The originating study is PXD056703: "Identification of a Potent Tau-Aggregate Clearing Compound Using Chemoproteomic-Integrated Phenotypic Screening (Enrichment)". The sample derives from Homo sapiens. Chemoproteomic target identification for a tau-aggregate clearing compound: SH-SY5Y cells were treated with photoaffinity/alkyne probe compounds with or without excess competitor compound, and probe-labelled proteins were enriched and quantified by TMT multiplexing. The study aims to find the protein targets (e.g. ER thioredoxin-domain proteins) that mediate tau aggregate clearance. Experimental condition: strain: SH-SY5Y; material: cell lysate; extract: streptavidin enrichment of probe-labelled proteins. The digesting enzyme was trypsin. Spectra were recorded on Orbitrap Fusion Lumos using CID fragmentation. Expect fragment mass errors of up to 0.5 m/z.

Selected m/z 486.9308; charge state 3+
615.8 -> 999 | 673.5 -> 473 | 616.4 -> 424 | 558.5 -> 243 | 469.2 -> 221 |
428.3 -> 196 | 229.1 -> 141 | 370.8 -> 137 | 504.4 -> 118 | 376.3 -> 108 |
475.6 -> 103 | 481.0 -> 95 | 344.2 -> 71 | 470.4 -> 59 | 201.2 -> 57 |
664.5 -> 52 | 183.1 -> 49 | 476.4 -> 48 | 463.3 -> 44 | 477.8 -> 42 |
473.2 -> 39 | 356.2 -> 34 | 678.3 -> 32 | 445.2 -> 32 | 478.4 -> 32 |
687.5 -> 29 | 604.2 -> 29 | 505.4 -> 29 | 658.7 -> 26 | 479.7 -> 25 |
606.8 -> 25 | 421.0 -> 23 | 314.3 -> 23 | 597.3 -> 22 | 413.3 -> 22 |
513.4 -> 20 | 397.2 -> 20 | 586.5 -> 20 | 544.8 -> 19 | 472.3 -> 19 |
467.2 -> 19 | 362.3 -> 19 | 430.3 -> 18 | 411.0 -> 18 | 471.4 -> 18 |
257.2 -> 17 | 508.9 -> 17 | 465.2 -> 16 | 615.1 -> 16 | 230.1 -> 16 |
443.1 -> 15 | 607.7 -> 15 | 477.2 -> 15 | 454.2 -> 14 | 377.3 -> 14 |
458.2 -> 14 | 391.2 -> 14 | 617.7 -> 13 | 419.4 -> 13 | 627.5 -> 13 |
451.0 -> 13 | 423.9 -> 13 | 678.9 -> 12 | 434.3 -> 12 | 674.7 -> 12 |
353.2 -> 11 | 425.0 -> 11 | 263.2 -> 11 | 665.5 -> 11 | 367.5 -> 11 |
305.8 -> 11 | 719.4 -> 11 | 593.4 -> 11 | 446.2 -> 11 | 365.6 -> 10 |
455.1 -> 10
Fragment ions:
201.2	a2
229.1	b2
344.2	b3
370.8	y4++
376.3	y1
377.3	y1 M+1
428.3	y5++
473.2	b4-H2O
481.0	parent-H2O+++
513.4	y2
558.5	y7++
604.2	b5
615.8	y8++
673.5	y9++
Best candidate: LDDFLDLNHK[+229.1629] (firm)
Formula: C63[13C]4H104N15[15N]O20 | Calculated mass: 1457.7717 Da | Error: -0.8 ppm | Intensity explained: 56% | Backbone bonds with an ion: 7 of 9 | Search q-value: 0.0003 | Protein match: Ubiquitin-like domain-containing CTD phosphatase 1 (UBLCP1, Q8WVY7) | Residues: 297-306 | Organism: Homo sapiens | Neutral mass: 1457.771 Da